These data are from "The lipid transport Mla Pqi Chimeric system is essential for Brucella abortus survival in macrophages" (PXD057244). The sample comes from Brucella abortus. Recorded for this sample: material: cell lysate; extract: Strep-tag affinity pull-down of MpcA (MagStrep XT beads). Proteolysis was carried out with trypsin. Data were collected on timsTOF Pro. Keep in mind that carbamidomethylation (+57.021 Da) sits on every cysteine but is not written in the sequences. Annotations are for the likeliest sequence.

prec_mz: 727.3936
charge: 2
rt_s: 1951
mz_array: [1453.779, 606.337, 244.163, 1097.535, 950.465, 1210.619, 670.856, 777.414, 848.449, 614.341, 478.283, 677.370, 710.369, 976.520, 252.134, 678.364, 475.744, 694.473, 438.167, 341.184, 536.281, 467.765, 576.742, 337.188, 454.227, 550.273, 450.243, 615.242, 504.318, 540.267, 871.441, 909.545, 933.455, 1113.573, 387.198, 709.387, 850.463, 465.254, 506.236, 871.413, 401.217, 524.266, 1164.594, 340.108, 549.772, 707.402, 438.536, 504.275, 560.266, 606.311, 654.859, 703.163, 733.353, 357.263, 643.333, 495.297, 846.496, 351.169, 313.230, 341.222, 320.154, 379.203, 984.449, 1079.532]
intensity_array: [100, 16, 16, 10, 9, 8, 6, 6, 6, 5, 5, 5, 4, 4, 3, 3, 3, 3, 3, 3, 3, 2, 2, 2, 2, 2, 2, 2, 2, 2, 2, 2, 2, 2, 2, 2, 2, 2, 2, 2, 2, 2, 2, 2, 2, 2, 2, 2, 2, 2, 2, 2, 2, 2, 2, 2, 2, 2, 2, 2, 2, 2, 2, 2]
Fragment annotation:
y2+ +PK	244.163
y4+ +FL	504.318
y7+ +GSE	777.414
y8+ +A	848.449
y9+ +Q	976.520
y10+ +H	1113.573
y12++ +NL	670.856
b3+ +INL	341.222
b4+ +H	478.283
b5+ +Q	606.337
b6+ +A	677.370
b9+ +GSE	950.465
b9++	475.744
b10+ +F	1097.535
b11+ +L	1210.619
b9-NH3+	933.455
b10-H2O+	1079.532
b10-H2O++	540.267
prec+	1453.779
internal LHQA	450.243
Candidate peptides:
#1 INLHQAGSEFLPK: 0.99
Organism: Brucella abortus
Order taken from the database: N2-L3, G7-E9, P12-K13